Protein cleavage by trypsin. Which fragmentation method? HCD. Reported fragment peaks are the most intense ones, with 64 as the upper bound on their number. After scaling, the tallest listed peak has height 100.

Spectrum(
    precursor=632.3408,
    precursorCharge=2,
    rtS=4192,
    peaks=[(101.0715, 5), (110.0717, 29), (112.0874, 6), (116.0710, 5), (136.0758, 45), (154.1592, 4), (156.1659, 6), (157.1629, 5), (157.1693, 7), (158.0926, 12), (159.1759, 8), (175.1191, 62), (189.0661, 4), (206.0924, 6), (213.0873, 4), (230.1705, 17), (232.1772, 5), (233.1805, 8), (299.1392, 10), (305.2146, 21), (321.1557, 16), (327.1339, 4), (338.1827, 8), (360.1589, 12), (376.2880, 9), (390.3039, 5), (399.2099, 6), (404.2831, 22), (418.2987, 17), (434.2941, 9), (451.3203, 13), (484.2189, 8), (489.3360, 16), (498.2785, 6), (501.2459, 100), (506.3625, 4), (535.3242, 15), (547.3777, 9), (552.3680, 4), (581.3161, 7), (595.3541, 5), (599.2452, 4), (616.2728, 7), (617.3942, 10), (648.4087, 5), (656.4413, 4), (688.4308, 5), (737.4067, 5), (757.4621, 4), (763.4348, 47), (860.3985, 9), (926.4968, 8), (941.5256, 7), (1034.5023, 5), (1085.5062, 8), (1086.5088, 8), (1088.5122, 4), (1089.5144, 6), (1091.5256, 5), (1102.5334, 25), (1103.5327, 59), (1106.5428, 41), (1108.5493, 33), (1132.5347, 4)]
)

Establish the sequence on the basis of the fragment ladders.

The precursor appears at m/z 632.3408 with charge 2+; its neutral mass is 1262.667 Da.

From the C-terminus, the y series, with water plus one proton (19.018) as its origin:
y1 175.1191: +156.1013 = R
y2 338.1827: +163.0636 = Y
y3 501.2459: +163.0632 = Y
y4 616.2728: +115.0269 = D
y6 860.3985: +244.1257 = a gap that may be F + P, or L/I + M (this step gives no order)
MH+ exceeds the last y ion by 403.28, corresponding to V with the terminal +304.21

b-ion series, N-terminus onward, starting at 1.007 (a proton):
b1 404.2831: +403.2758 = V with the terminal +304.21
b2 535.3242: +131.0411 = M
b3 648.4087: +113.0845 = L/I
b4 763.4348: +115.0261 = D
b5 926.4968: +163.0620 = Y
Mass difference, last b ion to MH+ minus H2O: 319.17 = a gap that may be R + Y (this step gives no order)

Peptide: [+304.2071]-VMLDYYR | calculated mass: 1262.665 Da. The masses do not tell L from I, so that choice is not read from the ladders.

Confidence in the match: 99%
Fragment ions:
imm. R-NH3 112.0874
imm. Y 136.0758
y(1)-NH3 158.0926
y(1) 175.1191
int YY-CO 299.1392
tag ion 305.2146
y(2)-NH3 321.1557
int YY 327.1339
y(2) 338.1827
int MLD 360.1589
a(1) 376.2880
b(1) 404.2831
y(3)-NH3 484.2189
y(3) 501.2459
b(2) 535.3242
y(4)-NH3 599.2452
y(4) 616.2728
b(3) 648.4087
b(4) 763.4348
y(6) 860.3985
b(5) 926.4968